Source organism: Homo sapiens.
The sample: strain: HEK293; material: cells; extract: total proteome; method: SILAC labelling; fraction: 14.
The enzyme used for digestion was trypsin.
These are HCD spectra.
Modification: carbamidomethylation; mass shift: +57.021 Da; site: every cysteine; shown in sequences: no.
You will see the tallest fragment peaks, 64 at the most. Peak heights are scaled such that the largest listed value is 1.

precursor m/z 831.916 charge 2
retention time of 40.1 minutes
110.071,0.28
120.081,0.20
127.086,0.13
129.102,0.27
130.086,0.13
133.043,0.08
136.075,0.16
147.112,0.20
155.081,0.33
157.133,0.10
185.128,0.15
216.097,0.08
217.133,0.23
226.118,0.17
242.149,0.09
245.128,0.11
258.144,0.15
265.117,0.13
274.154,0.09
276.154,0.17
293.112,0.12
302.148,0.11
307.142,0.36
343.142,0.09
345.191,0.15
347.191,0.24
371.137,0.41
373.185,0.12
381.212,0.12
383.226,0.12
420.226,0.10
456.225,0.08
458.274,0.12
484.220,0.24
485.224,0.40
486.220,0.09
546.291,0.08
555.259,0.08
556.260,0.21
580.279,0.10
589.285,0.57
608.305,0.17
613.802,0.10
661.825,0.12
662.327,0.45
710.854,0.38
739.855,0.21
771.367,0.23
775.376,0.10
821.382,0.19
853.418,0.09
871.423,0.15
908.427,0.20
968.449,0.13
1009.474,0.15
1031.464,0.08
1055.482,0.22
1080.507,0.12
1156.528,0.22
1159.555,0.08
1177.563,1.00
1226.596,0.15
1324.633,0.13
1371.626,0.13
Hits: {"LAGPFPATHYSTLCK": 0.99}
Share of listed intensity explained: 53%
Protein match: Serine/threonine-protein kinase N1 (PKN1, Q16512)
Organism: Homo sapiens
Stretches of unproven order: S11-T12
Ions assigned: y10+ (1177.563), y10++ (589.285), y2+ (307.142), int GP (155.081), imm(H) (110.071), y1-H2O+ (129.102), int PF-CO (217.133), y6+ (771.367), y13++ (739.855), y1+ (147.112), imm(F) (120.081), y7+ (908.427), y5+ (608.305), int AGP (226.118), imm(Y) (136.075), b2+ (185.128), y8+ (1009.474), y1-NH3+ (130.086), y11+ (1324.633), int GP-CO (127.086), y9+ (1080.507), int AGPF (373.185), int PF (245.128), int GPF (302.148), y3+ (420.226), y14++ (775.376), a2+ (157.133), y10-H2O++ (580.279), b3+ (242.149), y10-H2O+ (1159.555), imm(C(cam)) (133.043)